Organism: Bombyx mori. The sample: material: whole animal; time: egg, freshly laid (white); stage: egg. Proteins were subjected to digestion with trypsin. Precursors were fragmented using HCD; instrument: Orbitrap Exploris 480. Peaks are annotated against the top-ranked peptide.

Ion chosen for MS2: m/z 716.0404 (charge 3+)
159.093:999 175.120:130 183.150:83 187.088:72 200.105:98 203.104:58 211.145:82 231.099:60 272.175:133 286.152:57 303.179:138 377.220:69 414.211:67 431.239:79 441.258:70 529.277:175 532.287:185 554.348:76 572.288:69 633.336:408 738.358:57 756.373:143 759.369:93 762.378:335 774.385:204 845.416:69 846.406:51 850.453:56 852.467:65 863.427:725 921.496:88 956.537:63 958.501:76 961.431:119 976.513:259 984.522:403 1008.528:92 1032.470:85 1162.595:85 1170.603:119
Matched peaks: y1 = 175.120 | y2 = 303.179 | y3 = 431.239 | y4 = 532.287 | y5 = 633.336 | y6 = 762.378 | y7 = 863.427 | y8 = 976.513 | y9 = 1162.595 | b5 = 572.288 | b7 = 774.385 | b9 = 984.522 | b10 = 1170.603 | y2-NH3 = 286.152 | y3-NH3 = 414.211 | y7-H2O = 845.416 | y7-NH3 = 846.406 | y8-H2O = 958.501 | b7-H2O = 756.373 | int PL-CO = 183.150 | int TT = 203.104 | int PL = 211.145 | int TE = 231.099 | imm(W) = 159.093
Candidate: FLSHSTTPLWLTETTQQR, 99%
Theoretical neutral mass: 2145.0855 Da
Explained intensity: 78%
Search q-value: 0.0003
Protein: Heparanase (A0A8R1WL61)
Species: Bombyx mori
Observed mass: 2145.099 Da
Order not shown by the fragments: F1-S5, P8-L9
Probably mixed in: MPIVIPSNYTASDTEPEQR (3+), giving b4 = 441.258 | y4 = 529.277 | y6 = 759.369 | b8 = 852.467 | y8 = 961.431 | y9 = 1032.470